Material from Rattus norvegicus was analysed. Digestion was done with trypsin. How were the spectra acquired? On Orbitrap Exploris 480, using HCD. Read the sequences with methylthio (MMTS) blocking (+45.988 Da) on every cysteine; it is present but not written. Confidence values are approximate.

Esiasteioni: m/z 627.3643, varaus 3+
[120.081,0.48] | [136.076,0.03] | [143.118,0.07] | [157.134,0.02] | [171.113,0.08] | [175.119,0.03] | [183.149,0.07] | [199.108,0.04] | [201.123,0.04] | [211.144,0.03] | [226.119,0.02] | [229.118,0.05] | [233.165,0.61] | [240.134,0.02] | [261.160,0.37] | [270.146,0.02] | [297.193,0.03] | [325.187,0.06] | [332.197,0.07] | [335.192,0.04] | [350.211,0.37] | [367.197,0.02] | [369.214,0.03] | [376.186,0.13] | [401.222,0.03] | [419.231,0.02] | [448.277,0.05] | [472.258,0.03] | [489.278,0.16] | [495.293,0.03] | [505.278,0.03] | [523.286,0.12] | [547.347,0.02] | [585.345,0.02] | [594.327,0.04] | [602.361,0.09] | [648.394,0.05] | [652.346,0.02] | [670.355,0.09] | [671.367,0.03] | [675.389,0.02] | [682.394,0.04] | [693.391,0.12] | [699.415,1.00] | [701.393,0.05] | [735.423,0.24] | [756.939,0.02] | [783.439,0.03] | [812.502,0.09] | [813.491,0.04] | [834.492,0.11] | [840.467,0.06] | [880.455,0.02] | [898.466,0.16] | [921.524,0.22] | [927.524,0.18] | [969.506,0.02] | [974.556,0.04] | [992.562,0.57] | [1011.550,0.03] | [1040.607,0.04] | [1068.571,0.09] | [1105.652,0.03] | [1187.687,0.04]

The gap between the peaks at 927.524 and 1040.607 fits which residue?
For a gap of 113.083, the match is leucine or isoleucine (L/I), with residue mass 113.084.

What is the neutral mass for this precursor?
1879.071 Da, found by subtracting 1.00728 from the m/z and multiplying the difference by 3.

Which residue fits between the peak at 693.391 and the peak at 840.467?
They sit 147.076 apart, and that matches phenylalanine (F) (residue mass 147.068).

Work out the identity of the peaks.
175.119: y1
489.278: y4
602.361: y5
699.415: y6
350.211: y6++
812.502: y7
927.524: y8
1040.607: y9
1187.687: y10
171.113: b2
369.214: b4
594.327: b7
693.391: b8
840.467: b9
1068.571: b11
472.258: y4-NH3
682.394: y6-NH3
675.389: b8-H2O
143.118: a2
183.149: int IP-CO
199.108: int PT
201.123: int IS
211.144: int IP
226.119: int PAG
229.118: int ID
270.146: int APT
325.187: int PAGV
367.197: int APTP
376.186: int FID
523.286: int PTPAGV
120.081: imm(F)

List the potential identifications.
VAPTPAGVFIDIPISNIR - high, 98%
Apparently also in the isolation window: FLASVSTVLTSK/2 at m/z 626.86, with b2 261.160, b3 332.197, y3 335.192, b4 419.231, y4 448.277, y5 547.347, y6 648.394, y7 735.423, y8 834.492, y9 921.524, y10 992.562, y11 1105.652